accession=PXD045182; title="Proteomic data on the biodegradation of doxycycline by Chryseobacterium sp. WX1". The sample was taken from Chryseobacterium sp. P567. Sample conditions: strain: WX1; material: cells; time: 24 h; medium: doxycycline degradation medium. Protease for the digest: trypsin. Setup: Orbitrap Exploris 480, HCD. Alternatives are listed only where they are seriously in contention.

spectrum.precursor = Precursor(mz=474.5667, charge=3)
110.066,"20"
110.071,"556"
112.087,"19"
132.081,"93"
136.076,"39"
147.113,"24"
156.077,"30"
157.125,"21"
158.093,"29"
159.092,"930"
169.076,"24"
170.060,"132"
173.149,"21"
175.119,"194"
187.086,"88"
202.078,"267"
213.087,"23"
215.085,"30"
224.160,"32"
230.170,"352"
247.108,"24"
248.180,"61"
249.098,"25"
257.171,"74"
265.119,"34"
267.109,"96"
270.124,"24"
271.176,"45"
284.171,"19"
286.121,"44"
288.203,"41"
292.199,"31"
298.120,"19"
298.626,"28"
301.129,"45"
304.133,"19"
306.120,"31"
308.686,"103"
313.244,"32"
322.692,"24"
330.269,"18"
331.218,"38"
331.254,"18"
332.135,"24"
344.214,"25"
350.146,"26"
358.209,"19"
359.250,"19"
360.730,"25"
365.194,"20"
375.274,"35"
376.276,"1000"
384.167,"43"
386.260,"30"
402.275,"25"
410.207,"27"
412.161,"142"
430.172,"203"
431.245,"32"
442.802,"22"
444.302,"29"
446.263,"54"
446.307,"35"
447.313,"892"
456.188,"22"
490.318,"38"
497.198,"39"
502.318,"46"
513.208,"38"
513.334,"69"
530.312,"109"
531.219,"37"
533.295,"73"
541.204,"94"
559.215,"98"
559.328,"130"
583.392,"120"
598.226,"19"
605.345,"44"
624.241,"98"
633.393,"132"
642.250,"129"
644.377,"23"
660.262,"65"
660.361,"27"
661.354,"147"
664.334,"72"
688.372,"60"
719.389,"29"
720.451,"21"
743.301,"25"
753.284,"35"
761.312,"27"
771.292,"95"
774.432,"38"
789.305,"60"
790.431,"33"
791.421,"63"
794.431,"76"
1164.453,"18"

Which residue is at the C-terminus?
K (lysine).

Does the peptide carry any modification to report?
Yes. Modification(s): a TMT 6/10/11-plex tag on K9.

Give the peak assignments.
m/z 376.276: y1 +K[TMT6plex]
m/z 447.313: y2 +A
m/z 224.160: y2²⁺
m/z 633.393: y3 +W
m/z 430.172: b3 +EYH
m/z 559.215: b4 +E
m/z 660.262: b5 +T
m/z 789.305: b6 +E
m/z 359.250: y1-NH3
m/z 308.686: y3-NH3²⁺
m/z 412.161: b3-H2O
m/z 541.204: b4-H2O
m/z 642.250: b5-H2O
m/z 771.292: b6-H2O
m/z 265.119: a2
m/z 531.219: a4
m/z 761.312: a6
m/z 249.098: int. HE-H2O
m/z 267.109: int. HE
m/z 301.129: int. YH
m/z 497.198: int. HETE
m/z 110.071: imm. H
m/z 136.076: imm. Y
m/z 159.092: imm. W
m/z 230.170: tag ion

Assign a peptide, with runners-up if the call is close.
EYHETEWAK[TMT6plex]
Reliability: very high

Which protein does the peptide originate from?
Pirin family protein (EG352_20050, A0AAD1DXF3, Chryseobacterium indologenes), residues 111 to 119 (not unique: other genes encoding it, 1).

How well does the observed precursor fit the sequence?
Since the calculated m/z is 474.5681, the error works out to -3.0 ppm.